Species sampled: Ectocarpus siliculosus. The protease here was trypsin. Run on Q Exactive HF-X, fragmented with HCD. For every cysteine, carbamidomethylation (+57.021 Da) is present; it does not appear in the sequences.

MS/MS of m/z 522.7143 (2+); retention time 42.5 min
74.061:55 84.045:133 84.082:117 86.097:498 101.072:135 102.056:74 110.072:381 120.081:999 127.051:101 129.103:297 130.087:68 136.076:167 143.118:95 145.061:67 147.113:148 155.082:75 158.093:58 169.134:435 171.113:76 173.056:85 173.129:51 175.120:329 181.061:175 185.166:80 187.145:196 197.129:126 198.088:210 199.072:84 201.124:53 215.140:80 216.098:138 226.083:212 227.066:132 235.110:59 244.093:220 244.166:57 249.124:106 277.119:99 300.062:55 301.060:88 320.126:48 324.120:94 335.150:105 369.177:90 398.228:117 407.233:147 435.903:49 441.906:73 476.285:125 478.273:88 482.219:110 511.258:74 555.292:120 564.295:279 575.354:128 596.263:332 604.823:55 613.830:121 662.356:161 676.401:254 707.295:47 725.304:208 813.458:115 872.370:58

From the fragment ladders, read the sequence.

The precursor sits at m/z 522.7143 with charge 2+, so the neutral mass is 1043.414 Da.

y series, reading in from the C-terminus, initial value water plus a proton (19.018):
y1 175.120: +156.102 = R
y2 335.150: +160.030 = C(+57.02)
y3 482.219: +147.069 = F
y4 596.263: +114.044 = N
y5 725.304: +129.041 = E
y6 872.370: +147.066 = F
Delta mass, final y ion to intact peptide (MH+): 172.05 = perhaps D + G (order unknown)

We read the b series from the N-terminus, starting from a proton (1.007):
b2 173.056: +172.049 = perhaps D + G (order unknown)
b3 320.126: +147.070 = F

So far the sequence reads [172.049]FENFCR, with masses in place of the unread parts.

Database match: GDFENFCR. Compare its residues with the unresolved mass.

172.049 = GD (calculated 172.048)
The peptide's calculated mass is 1043.413 Da.

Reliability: firm, 99%
Fragment annotation: 120.081 = imm(F), 596.263 = y4, 175.120 = y1, 725.304 = y5, 84.045 = imm(E-18), 482.219 = y3, 335.150 = y2, 173.056 = b2, 102.056 = imm(E), 145.061 = a2, 158.093 = y1-17, 872.370 = y6, 320.126 = b3, 707.295 = y5-18
Probably co-isolated: QDPVGDAAHTVTISR (3+, m/z 522.93): 244.093 = b2, 476.285 = y4, 575.354 = y5, 676.401 = y6, 813.458 = y7